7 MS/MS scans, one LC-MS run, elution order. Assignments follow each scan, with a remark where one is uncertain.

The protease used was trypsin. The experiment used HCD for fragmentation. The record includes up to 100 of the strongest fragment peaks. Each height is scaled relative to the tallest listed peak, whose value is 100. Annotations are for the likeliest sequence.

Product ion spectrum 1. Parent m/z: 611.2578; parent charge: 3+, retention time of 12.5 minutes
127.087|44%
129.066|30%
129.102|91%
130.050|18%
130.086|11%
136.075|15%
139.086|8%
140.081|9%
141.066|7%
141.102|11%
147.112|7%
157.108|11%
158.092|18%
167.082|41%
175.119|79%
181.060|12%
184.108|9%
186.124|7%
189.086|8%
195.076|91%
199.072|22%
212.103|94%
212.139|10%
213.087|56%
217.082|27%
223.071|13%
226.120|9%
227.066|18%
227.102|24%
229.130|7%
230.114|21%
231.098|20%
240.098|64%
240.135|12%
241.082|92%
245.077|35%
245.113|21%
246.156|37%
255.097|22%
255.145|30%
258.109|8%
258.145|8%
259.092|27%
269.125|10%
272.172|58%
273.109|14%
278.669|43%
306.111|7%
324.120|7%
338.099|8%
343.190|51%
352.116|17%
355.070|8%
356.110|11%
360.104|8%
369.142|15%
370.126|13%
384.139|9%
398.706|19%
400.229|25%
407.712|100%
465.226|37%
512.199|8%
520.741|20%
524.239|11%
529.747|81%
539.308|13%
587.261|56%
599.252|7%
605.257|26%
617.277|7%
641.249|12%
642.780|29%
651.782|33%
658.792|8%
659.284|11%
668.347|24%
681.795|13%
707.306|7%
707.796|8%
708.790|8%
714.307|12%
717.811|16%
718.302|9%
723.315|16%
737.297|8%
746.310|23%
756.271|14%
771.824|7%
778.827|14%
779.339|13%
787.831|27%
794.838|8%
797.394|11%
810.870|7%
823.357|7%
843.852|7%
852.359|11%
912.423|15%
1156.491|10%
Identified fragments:
157.108,y1-H2O
158.092,y1-NH3
175.119,y1
217.082,int. ED-CO
226.120,int. QP
227.066,int. ED-H2O
230.114,a2
231.098,int. EE-CO
240.098,b2-H2O
241.082,b2-NH3
245.077,int. ED
245.113,int. EE[Methyl]-CO
255.097,int. EE[Methyl]-H2O
255.145,y2-NH3
258.109,b2
259.092,int. EE
272.172,y2
273.109,int. EE[Methyl]
278.669,y4++
343.190,y5++
360.104,int. DED
369.142,b3-H2O
370.126,b3-NH3
398.706,y6-H2O++
400.229,y3
407.712,y6++
465.226,y7++
512.199,b4-H2O
520.741,y8-H2O++
529.747,y8++
539.308,y4-NH3
587.261,y9++
605.257,precursor-H2O+++
642.780,y10-H2O++
651.782,y10++
668.347,y5-NH3
714.307,y11-H2O++
723.315,y11++
756.271,b6-H2O
778.827,y12-H2O++
787.831,y12++
797.394,y6-NH3
852.359,y13++
912.423,y7-NH3
1156.491,y9-NH3
Shortlist:
1. QEEE[Methyl]EDEDEERQPR 85%
2. something else 15%
Molecular formula: C71H110N22O35; Explained intensity: 57%

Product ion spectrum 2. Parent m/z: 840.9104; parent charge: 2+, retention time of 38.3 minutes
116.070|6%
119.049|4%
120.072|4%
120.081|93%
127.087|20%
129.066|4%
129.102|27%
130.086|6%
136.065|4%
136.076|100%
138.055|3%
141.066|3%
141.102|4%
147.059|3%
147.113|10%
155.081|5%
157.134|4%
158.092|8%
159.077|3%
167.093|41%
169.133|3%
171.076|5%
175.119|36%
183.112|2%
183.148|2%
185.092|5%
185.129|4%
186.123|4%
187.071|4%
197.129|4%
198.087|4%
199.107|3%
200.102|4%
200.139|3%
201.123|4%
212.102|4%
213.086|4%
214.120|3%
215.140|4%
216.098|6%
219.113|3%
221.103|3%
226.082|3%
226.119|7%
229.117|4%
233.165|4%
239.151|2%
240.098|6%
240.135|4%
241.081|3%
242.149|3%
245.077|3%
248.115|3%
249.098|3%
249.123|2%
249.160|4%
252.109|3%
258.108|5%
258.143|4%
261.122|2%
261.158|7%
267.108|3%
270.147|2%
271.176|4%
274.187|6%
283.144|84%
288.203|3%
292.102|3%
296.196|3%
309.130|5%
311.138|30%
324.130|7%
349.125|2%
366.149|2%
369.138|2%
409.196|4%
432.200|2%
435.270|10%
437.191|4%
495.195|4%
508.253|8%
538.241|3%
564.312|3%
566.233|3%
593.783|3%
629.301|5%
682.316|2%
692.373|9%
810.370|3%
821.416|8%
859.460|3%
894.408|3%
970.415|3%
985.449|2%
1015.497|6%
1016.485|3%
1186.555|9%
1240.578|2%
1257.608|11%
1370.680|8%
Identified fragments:
120.081,imm. F
129.066,int. AG
136.076,imm. Y
157.134,int. LA-CO
158.092,y1-NH3
175.119,y1
185.129,int. LA
233.165,int. FL-CO
240.098,int. EQ-H2O
242.149,int. LAG
258.108,int. EQ
261.158,int. FL
271.176,y2-NH3
283.144,a2
288.203,y2
309.130,int. NH[Carbamidomethyl]
311.138,b2
324.130,int. H[Carbamidomethyl]E
366.149,int. GNH[Carbamidomethyl]
435.270,y3
437.191,int. AGNH[Carbamidomethyl]
495.195,int. GNH[Carbamidomethyl]E
508.253,y7++
564.312,y4
566.233,int. NH[Carbamidomethyl]EQ
593.783,y9++
629.301,y10++
692.373,y5
821.416,y6
1015.497,y7
1186.555,y9
1240.578,y10-NH3
1257.608,y10
1370.680,y11
Shortlist:
1. FYLAGNH[Carbamidomethyl]EQEFLR 75%
2. something else 25%

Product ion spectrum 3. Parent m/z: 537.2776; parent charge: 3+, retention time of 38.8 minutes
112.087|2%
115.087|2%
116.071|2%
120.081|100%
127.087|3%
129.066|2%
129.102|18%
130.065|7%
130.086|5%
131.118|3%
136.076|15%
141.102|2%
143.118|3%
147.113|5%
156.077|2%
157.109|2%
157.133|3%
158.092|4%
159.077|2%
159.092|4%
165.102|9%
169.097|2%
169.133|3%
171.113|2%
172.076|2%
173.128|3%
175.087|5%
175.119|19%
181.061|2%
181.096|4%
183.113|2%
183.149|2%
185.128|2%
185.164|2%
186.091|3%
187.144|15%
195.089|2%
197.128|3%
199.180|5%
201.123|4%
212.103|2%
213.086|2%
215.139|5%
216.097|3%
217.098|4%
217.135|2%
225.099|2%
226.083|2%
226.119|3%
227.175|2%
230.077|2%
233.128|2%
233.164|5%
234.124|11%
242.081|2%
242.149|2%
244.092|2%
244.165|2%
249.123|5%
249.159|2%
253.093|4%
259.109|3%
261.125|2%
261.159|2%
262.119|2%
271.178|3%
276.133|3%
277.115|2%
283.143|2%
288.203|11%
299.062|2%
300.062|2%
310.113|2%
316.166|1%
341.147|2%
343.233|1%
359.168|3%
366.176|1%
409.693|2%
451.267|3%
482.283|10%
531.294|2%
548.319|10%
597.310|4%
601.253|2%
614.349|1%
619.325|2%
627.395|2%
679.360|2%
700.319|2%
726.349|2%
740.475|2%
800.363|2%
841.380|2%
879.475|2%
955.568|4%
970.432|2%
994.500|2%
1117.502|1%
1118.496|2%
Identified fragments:
112.087,imm. R-NH3
136.076,imm. Y
157.109,y1-H2O
158.092,y1-NH3
175.119,y1
199.180,a2
227.175,b2
271.178,y2-NH3
288.203,y2
366.176,b6++
409.693,b7++
451.267,y3
531.294,y4-NH3
548.319,y4
679.360,y5
800.363,b7-H2O
879.475,y7
994.500,y8
Shortlist:
1. LLDHHDSIMPYLR 95%
Molecular formula: C72H112N20O20S; Explained intensity: 19%

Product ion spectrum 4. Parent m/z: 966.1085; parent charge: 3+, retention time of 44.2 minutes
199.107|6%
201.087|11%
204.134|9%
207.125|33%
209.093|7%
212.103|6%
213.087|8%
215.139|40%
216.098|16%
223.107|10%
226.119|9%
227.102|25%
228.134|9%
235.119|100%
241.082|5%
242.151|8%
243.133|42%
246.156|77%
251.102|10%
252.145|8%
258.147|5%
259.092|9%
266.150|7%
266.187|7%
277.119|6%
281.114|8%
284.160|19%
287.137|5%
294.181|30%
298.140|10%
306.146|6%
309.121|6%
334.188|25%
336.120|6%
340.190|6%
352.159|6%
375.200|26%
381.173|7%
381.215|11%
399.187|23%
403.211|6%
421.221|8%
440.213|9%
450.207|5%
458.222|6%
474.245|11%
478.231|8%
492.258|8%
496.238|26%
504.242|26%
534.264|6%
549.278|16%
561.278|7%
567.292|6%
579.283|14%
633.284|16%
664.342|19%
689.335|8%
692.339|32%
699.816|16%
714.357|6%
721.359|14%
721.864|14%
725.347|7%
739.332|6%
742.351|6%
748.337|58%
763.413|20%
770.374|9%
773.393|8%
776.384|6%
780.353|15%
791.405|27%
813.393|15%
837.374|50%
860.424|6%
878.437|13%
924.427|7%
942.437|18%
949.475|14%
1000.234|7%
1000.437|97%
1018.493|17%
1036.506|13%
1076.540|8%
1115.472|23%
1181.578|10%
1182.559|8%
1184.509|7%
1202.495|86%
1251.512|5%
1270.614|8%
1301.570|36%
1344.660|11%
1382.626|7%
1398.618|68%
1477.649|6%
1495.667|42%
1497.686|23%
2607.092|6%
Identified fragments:
199.107,int. EP-CO
201.087,int. AE
207.125,int. PH-CO
209.093,int. EP-H2O
215.139,a2
216.098,int. SQ
223.107,int. SY-CO
226.119,int. QP
227.102,int. EP
235.119,int. PH
241.082,int. EE-H2O
243.133,b2
246.156,y2
251.102,int. SY
258.147,int. VSA
259.092,int. EE
266.150,int. PVS-H2O
277.119,int. FE
284.160,int. PVS
294.181,int. PPV
298.140,int. AEP
334.188,int. PHV
336.120,int. DYG
375.200,y3
381.215,int. PPVS
399.187,int. PVSD
421.221,int. PHVS
440.213,b4-H2O
450.207,int. SQPH
458.222,b4
492.258,int. PHVSA
496.238,int. PPVSD
504.242,y4
633.284,y5
664.342,a6
692.339,b6
699.816,y12++
739.332,y13-H2O++
748.337,y13++
763.413,a7
773.393,b7-H2O
780.353,y6
791.405,b7
837.374,y7
860.424,b8-H2O
878.437,b8
949.475,b9
1000.437,y8
1018.493,b10-H2O
1036.506,b10
1115.472,y9
1202.495,y10
1270.614,b12
1301.570,y11
1382.626,b13-NH3
1398.618,y12
1477.649,y13-H2O
1495.667,y13
Shortlist:
1. IESQPHVSASYAEPPVSDYGFEEEAR picked at isotope +2 99%
Molecular formula: C127H184N32O46; Explained intensity: 79%

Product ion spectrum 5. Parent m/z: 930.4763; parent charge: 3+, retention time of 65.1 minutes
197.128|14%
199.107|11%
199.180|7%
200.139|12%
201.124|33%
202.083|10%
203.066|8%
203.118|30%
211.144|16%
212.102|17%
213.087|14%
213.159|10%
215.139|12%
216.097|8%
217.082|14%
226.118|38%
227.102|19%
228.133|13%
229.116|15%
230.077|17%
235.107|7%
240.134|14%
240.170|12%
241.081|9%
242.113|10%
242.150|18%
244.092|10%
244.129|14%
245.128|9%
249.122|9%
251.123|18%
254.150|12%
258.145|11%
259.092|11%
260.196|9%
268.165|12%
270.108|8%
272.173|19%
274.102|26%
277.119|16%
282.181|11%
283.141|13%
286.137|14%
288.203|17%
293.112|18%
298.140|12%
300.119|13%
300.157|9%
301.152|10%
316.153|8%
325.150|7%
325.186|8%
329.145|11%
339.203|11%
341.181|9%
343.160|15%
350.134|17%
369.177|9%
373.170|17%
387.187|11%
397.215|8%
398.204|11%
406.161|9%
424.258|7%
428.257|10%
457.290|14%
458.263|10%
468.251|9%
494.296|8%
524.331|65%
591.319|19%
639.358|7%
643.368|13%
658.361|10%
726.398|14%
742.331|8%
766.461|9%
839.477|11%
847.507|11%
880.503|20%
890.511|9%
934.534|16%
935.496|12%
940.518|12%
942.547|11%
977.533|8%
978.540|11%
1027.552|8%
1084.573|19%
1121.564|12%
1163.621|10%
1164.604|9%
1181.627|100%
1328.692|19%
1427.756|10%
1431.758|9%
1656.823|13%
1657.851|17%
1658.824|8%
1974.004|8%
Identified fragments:
201.124,b2
228.133,int. IGG
230.077,int. GGD
242.113,int. PGS
242.150,int. GIA
274.102,int. TDG
286.137,int. DGI
288.203,y2
298.140,b3-H2O
300.157,int. EGI
316.153,b3
329.145,int. GGDV
343.160,int. IGGD
350.134,int. YEG
373.170,b4
387.187,int. TDGI
468.251,b5-H2O
524.331,y4
591.319,y11++
639.358,y5
726.398,y6
839.477,y7
940.518,y8
977.533,y19++
1027.552,y9
1084.573,y10
1163.621,y11-H2O
1164.604,y11-NH3
1181.627,y11
1328.692,y12
1427.756,y13
1656.823,y16
Shortlist:
1. VTDGIYEGIAIGGDVFPGSTLSDHVLR picked at isotope +1 90%
Molecular formula: C124H194N32O41; Explained intensity: 41%

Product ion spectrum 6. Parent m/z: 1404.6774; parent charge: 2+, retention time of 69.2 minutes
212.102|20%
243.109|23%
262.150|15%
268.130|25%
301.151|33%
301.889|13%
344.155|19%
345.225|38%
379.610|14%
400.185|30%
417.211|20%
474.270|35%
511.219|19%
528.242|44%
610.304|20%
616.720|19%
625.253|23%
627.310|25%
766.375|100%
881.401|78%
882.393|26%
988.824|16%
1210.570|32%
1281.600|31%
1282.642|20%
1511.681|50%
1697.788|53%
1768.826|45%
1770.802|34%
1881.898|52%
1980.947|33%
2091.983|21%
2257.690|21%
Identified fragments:
212.102,int. NP
243.109,int. NQ
301.151,b3
344.155,int. TNQ
345.225,y3
400.185,int. NPST
474.270,y4
528.242,int. PSTNQ
627.310,int. PSTNQV
766.375,y6
881.401,y7
1210.570,y10
1281.600,y11
1511.681,y13
1697.788,y15
1768.826,y16
1881.898,y17
Shortlist:
1. SVNPSTNQVIASVTEATLDDYEEGLR 90%
Molecular formula: C118H190N32O47; Explained intensity: 68%

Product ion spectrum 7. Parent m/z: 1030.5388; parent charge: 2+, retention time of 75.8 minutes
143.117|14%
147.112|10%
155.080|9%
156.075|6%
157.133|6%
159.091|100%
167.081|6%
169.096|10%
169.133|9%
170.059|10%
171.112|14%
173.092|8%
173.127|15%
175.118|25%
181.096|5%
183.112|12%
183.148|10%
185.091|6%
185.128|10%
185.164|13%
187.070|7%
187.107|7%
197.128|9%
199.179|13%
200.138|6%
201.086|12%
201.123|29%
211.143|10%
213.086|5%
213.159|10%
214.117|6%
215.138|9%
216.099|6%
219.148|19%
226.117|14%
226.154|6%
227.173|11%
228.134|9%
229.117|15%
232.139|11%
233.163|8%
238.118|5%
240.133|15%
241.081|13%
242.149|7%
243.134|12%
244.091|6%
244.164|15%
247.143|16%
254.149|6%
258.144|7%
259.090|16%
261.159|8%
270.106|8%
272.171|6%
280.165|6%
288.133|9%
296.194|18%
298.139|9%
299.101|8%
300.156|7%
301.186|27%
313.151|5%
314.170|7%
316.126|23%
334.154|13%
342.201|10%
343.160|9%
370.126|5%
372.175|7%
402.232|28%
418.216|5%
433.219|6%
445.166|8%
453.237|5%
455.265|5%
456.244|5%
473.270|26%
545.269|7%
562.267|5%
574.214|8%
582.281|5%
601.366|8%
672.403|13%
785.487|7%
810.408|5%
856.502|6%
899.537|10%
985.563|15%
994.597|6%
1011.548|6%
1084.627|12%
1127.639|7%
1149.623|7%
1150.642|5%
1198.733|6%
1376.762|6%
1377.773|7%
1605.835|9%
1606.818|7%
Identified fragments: none
Shortlist: unknown